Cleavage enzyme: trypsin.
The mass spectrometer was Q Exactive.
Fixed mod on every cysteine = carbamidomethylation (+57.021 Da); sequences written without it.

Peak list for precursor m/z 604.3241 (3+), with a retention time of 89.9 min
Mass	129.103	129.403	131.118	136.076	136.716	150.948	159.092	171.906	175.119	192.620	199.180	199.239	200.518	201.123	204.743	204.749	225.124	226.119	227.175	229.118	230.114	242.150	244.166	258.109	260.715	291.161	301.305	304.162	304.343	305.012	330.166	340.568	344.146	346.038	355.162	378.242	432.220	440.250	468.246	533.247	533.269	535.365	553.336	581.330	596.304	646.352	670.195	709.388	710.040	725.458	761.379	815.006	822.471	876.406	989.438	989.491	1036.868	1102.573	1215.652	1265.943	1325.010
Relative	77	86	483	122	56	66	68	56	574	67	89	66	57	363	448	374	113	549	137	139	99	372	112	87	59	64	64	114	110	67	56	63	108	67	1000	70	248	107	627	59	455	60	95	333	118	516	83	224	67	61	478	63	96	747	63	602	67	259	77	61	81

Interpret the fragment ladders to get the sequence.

The uncharged mass of the precursor at m/z 604.3241 (3+) is 1809.950 Da.

The y ladder begins at 19.018 (water plus a proton) and is read from the C-terminus:
y1 175.119: +156.101 = R
y2 304.162: +129.043 = E
y3 432.220: +128.058 = Q
y4 533.269: +101.049 = T
y5 646.352: +113.083 = L/I
y6 761.379: +115.027 = D
y7 876.406: +115.027 = D
y8 989.491: +113.085 = L/I
y9 1102.573: +113.082 = L/I
y10 1215.652: +113.079 = L/I
MH+ minus the last y ion: 595.31 = a stretch that the mass alone does not identify

Series: b; read from: N-terminus; start: a proton (1.007):
b2 242.150: +241.143 = possibly L/I + Q (order not shown)
b? 596.304: +354.154 = a stretch that the mass alone does not identify
b? 709.388: +113.084 = L/I
b? 822.471: +113.083 = L/I

These steps get as far as {241.143}{354.154}LLLDDLTQER, leaving the gaps open. Each L may be isoleucine.

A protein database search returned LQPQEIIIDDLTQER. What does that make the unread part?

Gap 241.143 -> LQ (241.143)
Gap 354.154 -> PQE (354.154)
The whole peptide comes to 1809.947 Da, against 1809.950 measured.

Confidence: 99%
Fragment matches:
175.119,y1
199.180,internal II-CO
201.123,internal ID-CO
225.124,b2-NH3
226.119,internal QP
227.175,internal II
229.118,internal ID
230.114,internal TQ
242.150,b2
258.109,internal QE
304.162,y2
330.166,internal DLT
344.146,internal IDD
355.162,internal PQE
432.220,y3
468.246,internal PQEI
533.269,y4
581.330,internal PQEII
596.304,b5
646.352,y5
709.388,b6
761.379,y6
822.471,b7
876.406,y7
989.491,y8
1102.573,y9
1215.652,y10